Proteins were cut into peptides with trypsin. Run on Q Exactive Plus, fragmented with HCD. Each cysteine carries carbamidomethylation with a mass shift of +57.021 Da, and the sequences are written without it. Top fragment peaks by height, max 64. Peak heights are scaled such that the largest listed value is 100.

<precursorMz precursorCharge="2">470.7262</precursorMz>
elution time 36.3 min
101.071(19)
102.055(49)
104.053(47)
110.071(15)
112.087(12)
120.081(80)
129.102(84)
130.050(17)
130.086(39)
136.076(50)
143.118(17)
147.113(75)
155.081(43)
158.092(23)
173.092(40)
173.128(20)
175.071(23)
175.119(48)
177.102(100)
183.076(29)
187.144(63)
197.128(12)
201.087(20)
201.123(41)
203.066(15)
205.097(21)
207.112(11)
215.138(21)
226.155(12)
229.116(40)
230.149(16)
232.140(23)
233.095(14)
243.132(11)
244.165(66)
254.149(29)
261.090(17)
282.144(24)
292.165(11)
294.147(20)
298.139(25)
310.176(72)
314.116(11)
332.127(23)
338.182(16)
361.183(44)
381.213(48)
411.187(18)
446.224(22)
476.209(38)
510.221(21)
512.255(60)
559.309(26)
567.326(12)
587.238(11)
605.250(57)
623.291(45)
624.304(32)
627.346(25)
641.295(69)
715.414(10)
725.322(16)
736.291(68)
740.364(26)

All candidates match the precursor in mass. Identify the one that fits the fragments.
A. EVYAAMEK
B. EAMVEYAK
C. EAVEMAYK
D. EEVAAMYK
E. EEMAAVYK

Result: C, EAVEMAYK.

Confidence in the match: almost certain
Fragment annotation: 102.055 = a1 | 104.053 = immonium M | 129.102 = y1-H2O | 130.086 = y1-NH3 | 136.076 = immonium Y | 147.113 = y1 | 173.092 = a2 | 183.076 = b2-H2O | 201.087 = b2 | 282.144 = b3-H2O | 292.165 = y2-H2O | 310.176 = y2 | 314.116 = internal-EMA-H2O | 332.127 = internal-EMA | 381.213 = y3 | 411.187 = b4-H2O | 512.255 = y4 | 623.291 = y5-H2O | 641.295 = y5 | 740.364 = y6
Probable second peptide in the scan: GFMEDEGR, 2+, precursor 470.70. Ions: 175.119 = y1 | 205.097 = b2 | 232.140 = y2 | 361.183 = y3 | 476.209 = y4 | 605.250 = y5 | 736.291 = y6